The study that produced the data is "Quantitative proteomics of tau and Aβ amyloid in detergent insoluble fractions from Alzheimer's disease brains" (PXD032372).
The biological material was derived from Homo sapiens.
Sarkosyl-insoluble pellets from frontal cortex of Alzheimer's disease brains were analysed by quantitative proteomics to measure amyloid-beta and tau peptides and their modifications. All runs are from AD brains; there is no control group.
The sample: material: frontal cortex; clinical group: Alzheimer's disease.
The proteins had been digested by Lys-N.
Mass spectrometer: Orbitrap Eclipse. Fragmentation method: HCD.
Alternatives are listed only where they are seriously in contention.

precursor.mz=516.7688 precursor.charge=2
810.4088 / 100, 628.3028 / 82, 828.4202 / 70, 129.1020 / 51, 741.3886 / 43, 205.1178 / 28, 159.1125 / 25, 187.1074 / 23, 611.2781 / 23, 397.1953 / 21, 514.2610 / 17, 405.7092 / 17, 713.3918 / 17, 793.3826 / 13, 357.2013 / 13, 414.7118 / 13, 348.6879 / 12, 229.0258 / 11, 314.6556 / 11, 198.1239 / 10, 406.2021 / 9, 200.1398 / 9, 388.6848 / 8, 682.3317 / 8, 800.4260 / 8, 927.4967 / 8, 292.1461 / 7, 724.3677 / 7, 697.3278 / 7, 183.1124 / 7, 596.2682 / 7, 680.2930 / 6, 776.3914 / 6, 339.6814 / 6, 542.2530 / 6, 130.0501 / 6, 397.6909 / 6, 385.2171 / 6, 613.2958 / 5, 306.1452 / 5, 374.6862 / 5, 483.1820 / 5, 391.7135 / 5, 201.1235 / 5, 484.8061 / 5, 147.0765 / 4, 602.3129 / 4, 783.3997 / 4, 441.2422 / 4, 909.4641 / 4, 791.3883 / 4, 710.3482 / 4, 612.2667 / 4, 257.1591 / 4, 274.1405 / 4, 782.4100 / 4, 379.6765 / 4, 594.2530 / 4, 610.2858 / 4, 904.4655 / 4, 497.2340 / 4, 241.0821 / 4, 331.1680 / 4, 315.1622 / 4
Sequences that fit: {"KAGQENISVS": "99%"}
Error: -1.6 ppm
Intensity explained: 64%
Bond coverage: 8 of 9
Neutral mass: 1031.523 Da
Order taken from the database: K1-A2
Peaks accounted for:
810.41: b8-H2O
628.30: b6
828.42: b8
741.39: b7
205.12: y2
187.11: y2-H2O
611.28: b6-NH3
514.26: b5
405.71: b8-H2O²⁺
713.39: a7
414.71: b8²⁺
314.66: b6²⁺
406.20: b8-NH3²⁺
200.14: b2
800.43: a8
927.50: b9
292.15: y3
724.37: b7-NH3
183.11: b2-NH3
776.39: y7
385.22: b4
306.15: b6-NH3²⁺
201.12: int. IS
909.46: b9-H2O
257.16: b3
274.14: y3-H2O
610.29: b6-H2O
497.23: b5-NH3